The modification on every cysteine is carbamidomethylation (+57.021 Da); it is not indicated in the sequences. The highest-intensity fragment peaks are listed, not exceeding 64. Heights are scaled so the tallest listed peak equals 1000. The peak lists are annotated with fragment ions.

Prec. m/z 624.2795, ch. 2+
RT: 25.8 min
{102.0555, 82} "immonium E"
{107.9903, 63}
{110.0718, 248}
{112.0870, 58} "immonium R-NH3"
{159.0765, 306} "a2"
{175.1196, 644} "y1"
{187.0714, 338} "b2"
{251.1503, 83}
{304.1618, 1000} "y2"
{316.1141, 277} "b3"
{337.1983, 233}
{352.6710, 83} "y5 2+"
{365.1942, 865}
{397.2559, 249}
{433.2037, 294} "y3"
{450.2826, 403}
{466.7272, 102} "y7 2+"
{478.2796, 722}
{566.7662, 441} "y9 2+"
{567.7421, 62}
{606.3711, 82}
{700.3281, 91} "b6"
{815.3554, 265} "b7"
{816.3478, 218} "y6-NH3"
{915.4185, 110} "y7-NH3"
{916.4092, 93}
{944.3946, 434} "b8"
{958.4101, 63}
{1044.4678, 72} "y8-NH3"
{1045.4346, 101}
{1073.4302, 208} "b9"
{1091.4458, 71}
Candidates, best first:
1) DAEVERDEER | 99%
Mass error: +1.5 ppm
Intensity explained: 60%
Protein's organism: Mus musculus
Neutral mass: 1246.544 Da
Order not shown by the fragments: V4-E5

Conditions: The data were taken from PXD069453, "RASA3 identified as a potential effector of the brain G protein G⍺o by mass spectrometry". Organism of origin: Mus musculus. Sample conditions: material: whole brain lysate immunoprecipitate; treatment: control IgG IP; extract: gel plug in-gel tryptic digest. Proteins were proteolysed with trypsin. The instrument in this experiment was Q Exactive Plus.